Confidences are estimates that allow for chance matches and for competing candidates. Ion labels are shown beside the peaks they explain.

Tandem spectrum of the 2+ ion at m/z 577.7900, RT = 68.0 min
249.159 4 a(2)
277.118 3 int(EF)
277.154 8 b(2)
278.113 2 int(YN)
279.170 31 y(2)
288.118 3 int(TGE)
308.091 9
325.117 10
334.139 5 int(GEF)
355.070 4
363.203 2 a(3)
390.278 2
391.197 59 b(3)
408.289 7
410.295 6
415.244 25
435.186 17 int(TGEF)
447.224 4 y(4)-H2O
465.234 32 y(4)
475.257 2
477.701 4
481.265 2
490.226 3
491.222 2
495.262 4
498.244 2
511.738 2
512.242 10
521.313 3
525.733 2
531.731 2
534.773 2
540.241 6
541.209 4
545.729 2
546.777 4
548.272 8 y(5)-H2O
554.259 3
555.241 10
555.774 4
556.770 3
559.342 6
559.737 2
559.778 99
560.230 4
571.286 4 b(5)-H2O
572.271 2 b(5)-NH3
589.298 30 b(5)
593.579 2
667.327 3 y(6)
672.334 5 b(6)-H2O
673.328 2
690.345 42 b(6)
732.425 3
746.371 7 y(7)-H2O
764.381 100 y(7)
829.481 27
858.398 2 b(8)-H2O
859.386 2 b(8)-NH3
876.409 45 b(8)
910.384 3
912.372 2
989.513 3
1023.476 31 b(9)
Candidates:
  IYNPTTGEFL (prob. 99%)
PTMs: none
Formula: C54H79N11O17
Monoisotopic mass: 1153.5655 Da
Matched intensity: 61%
Bond coverage: 7 of 9
Source protein: Sodium/potassium-transporting ATPase subunit beta-3 (ATP1B3, P54709)

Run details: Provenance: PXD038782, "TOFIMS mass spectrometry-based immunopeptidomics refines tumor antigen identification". Species: Homo sapiens. Recorded for this sample: extract: HLA ligand immunoaffinity purification; method: Orbitrap Fusion Lumos DDA. Enzyme field: none; sample not digested. Spectra were acquired by CID fragmentation.